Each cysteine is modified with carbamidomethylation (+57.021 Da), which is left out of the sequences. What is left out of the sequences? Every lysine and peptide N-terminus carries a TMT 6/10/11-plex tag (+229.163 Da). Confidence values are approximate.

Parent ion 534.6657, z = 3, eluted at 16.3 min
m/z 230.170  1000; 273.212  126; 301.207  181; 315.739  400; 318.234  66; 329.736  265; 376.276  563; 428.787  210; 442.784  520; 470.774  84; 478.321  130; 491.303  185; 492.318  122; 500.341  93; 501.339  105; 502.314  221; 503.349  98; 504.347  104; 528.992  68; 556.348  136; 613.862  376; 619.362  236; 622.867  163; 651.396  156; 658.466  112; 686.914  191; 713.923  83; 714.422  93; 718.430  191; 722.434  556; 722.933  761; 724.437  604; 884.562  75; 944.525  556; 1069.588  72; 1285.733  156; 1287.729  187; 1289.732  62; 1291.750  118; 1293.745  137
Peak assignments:
230.170 → tag ion
376.276 → y1
944.525 → y6
442.784 → b4²⁺
613.862 → b7²⁺
329.736 → b2²⁺
619.362 → y3
718.430 → y4
491.303 → y2
301.207 → b1
651.396 → y7²⁺
556.348 → b6²⁺
273.212 → a1
492.318 → b5²⁺
658.466 → b2
884.562 → b4
528.992 → precursor-NH3³⁺
Potential peptides:
* AKPEVQDK	99%
Modifications: only the fixed ones
Formula: C63[13C]12H127N14[15N]3O20
Precursor mass error: -0.3 ppm
Backbone bonds with an ion: 6 of 7
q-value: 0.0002
Source protein: Intersectin-1 (Itsn1, Q9WVE9)
Position in protein: 695-702
Measured neutral mass: 1600.975 Da

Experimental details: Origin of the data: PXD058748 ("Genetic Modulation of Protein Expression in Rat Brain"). Source organism: Rattus norvegicus. Recorded for this sample: material: whole brain. Protease used: trypsin. For these measurements the instrument was Orbitrap Fusion and fragmentation was done by HCD.